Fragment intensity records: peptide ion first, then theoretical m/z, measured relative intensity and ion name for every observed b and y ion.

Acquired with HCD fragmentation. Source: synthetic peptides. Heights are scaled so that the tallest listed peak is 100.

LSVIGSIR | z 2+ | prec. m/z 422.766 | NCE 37
[175.119,44] y1
[201.123,35] b2
[288.203,6] y2
[300.192,3] b3
[375.235,7] y3
[432.257,100] y4
[545.341,97] y5
[644.409,49] y6
[731.441,61] y7

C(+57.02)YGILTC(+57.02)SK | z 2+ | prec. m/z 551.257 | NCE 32
[147.113,10] y1
[234.145,10] y2
[324.101,19] b2
[381.123,51] b3
[394.175,28] y3
[494.207,2] b4
[495.223,38] y4
[608.307,59] y5
[721.391,13] y6
[778.413,100] y7
[941.476,13] y8

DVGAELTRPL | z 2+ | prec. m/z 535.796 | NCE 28
[215.103,38] b2
[229.155,26] y2
[272.124,39] b3
[343.161,16] b4
[364.719,1] y6++
[385.256,12] y3
[472.204,8] b5
[486.303,36] y4
[585.288,3] b6
[599.388,42] y5
[728.430,48] y6
[799.467,13] y7
[842.437,13] b8
[856.489,100] y8

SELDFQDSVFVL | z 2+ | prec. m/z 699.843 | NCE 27
[132.102,58] y1
[217.082,50] b2
[231.170,84] y2
[330.166,17] b3
[378.239,15] y3
[445.193,26] b4
[592.261,10] b5
[835.347,22] b7
[922.379,18] b8
[1021.447,100] b9
[1168.516,77] b10

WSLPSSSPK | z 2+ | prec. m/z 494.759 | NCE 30
[147.113,7] y1
[244.166,14] y2
[274.119,16] b2
[301.661,25] y6++
[331.198,4] y3
[358.203,4] y7++
[418.230,3] y4
[505.262,9] y5
[602.314,100] y6
[715.398,33] y7
[802.430,40] y8

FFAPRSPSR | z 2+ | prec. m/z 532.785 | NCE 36
[175.119,100] y1
[295.144,93] b2
[350.198,27] y6++
[359.204,15] y3
[366.181,12] b3
[385.717,18] y7++
[446.236,27] y4
[459.251,22] y8++
[619.335,5] b5
[699.390,12] y6
[706.367,4] b6
[770.427,5] y7
[890.452,23] b8

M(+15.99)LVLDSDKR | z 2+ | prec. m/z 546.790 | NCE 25
[175.119,7] y1
[261.127,68] b2
[303.214,69] y2
[360.195,86] b3
[367.196,2] y6++
[416.730,16] y7++
[418.241,2] y3
[473.279,11] b4
[505.273,22] y4
[588.306,8] b5
[620.300,37] y5
[733.384,100] y6
[790.365,20] b7
[832.452,72] y7
[945.536,6] y8

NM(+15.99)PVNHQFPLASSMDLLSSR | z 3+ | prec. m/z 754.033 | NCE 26
[175.119,8] y1
[262.086,67] b2
[262.151,4] y2
[349.183,14] y3
[419.187,10] b7++
[462.267,14] y4
[492.721,19] b8++
[541.248,14] b9++
[575.351,17] y5
[597.790,12] b10++
[633.308,19] b11++
[638.832,31] y12++
[676.824,4] b12++
[690.378,29] y6
[712.366,8] y13++
[821.419,21] y7
[837.367,8] b7
[844.925,15] y15++
[901.946,4] y16++
[908.451,26] y8
[956.458,4] b17++
[984.436,32] b8
[995.483,42] y9
[1000.007,100] y18++
[1066.520,40] y10
[1179.604,8] y11
[1276.657,25] y12
[1423.725,4] y13

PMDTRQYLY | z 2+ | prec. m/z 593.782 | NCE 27
[182.081,28] y1
[229.101,20] b2
[295.165,18] y2
[301.142,1] b5++
[344.127,12] b3
[365.171,11] b6++
[445.175,1] b4
[446.703,100] b7++
[458.229,1] y3
[503.245,89] b8++
[601.276,5] b5
[729.335,8] b6
[742.388,3] y5
[843.436,13] y6
[892.398,29] b7
[958.463,42] y7
[1005.482,17] b8
[1089.503,25] y8

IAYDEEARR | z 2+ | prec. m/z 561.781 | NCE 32
[175.119,50] y1
[185.128,39] b2
[266.154,9] y4++
[330.675,100] y5++
[331.220,6] y2
[348.192,17] b3
[388.188,15] y6++
[402.257,13] y3
[469.720,63] y7++
[505.239,75] y8++
[531.300,15] y4
[660.342,100] y5
[775.369,20] y6
[938.433,26] y7
[948.442,23] b8
[1009.470,19] y8

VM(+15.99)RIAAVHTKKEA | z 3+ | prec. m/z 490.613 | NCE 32
[219.098,12] y2
[329.689,24] b6++
[347.193,28] y3
[357.201,100] y6++
[406.735,20] y7++
[447.753,28] b8++
[475.287,36] y4
[562.324,12] b10++
[576.335,76] y5
[626.371,20] b11++
[658.370,92] b6
[713.394,52] y6
[757.439,88] b7